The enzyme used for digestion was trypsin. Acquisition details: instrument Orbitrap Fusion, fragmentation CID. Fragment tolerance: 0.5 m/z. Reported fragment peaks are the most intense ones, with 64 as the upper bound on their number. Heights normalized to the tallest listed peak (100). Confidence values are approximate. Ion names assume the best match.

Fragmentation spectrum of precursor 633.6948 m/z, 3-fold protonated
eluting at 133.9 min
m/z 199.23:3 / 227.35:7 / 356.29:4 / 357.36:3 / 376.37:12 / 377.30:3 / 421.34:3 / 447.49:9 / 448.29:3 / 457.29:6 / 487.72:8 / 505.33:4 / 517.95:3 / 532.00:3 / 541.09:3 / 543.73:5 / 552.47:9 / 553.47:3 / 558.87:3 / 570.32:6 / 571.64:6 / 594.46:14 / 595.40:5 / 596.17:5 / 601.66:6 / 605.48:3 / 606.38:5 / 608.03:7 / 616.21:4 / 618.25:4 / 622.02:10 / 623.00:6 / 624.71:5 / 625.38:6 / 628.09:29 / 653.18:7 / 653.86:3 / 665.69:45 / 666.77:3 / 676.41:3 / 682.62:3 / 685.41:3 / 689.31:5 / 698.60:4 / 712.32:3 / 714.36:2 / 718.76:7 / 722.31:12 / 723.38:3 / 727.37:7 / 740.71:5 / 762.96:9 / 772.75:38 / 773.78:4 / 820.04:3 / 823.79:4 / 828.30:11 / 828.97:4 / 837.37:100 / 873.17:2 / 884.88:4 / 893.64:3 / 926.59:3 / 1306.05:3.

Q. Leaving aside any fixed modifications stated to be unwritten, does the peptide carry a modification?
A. Yes, this peptide carries a TMT 6/10/11-plex tag on K14.

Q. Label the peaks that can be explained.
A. 199.23 a2, 227.35 b2, 356.29 b3, 376.37 y1, 377.30 y1 iso1, 447.49 y2, 448.29 y2 iso1, 457.29 b4, 487.72 y6^2, 552.47 b5-18, 553.47 b5-18 iso1, 570.32 b5, 594.46 y3, 595.40 y3 iso1, 608.03 y8^2, 628.09 parent-18^3, 665.69 y9^2, 685.41 b6, 722.31 y10^2, 772.75 y11^2, 828.30 y12-18^2, 837.37 y12^2, 893.64 y13^2, 926.59 b8

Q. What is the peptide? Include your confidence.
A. LLETIDQLHLEFAK[+229.1629]
Estimated probability: 99%